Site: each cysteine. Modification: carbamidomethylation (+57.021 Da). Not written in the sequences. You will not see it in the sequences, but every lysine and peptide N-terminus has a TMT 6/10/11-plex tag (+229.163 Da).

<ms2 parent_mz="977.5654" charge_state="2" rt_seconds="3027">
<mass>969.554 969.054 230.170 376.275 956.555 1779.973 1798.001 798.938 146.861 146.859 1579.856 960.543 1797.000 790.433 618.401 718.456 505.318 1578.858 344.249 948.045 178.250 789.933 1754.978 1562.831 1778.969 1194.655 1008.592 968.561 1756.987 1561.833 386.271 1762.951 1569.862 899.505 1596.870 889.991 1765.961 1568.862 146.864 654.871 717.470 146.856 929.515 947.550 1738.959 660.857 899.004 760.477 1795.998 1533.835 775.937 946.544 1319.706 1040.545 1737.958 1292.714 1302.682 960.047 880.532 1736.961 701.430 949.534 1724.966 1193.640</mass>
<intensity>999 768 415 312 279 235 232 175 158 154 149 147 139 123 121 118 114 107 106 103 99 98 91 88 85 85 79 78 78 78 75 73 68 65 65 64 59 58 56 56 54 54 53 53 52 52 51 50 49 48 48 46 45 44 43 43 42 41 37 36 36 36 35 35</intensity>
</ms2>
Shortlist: {"RAFRGEQYVLEK": "99%"}
PTMs: only the fixed ones
Molecular formula: C83[13C]8H146N22[15N]2O23
Calculated monoisotopic mass: 1953.1202 Da
Error: -2.0 ppm
Share of listed intensity explained: 56%
Bonds covered: 8 of 11
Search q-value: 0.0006
Protein match: Beta-crystallin B3 (CRYBB3, P19141)
Taxon: Bos taurus
Measured neutral mass: 1953.116 Da
Matched peaks:
- 230.170: intact tag
- 376.275: y1
- 386.271: b1
- 505.318: y2
- 618.401: y3
- 717.470: y4
- 760.477: b4
- 775.937: y11-H2O++
- 789.933: b11++
- 790.433: b11++ 13C
- 880.532: y5
- 929.515: b6-NH3
- 946.544: b6
- 947.550: b6 13C
- 968.561: precursor-H2O++
- 969.054: precursor-NH3++
- 969.554: precursor-NH3++ 13C
- 1008.592: y6
- 1194.655: y8
- 1319.706: b9-NH3
- 1561.833: b11-NH3
- 1562.831: b11-NH3 13C
- 1568.862: y11
- 1569.862: y11 13C
- 1578.858: b11
- 1579.856: b11 13C

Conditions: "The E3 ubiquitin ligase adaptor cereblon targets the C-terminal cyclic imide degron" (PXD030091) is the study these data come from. The study's record names Homo sapiens and Bos taurus. Experimental condition: material: eye lens; extract: tryptic peptides, high-pH reversed-phase fraction; fraction: 4. Digested with trypsin. Fragment spectra were generated by HCD and measured on Orbitrap Fusion Lumos.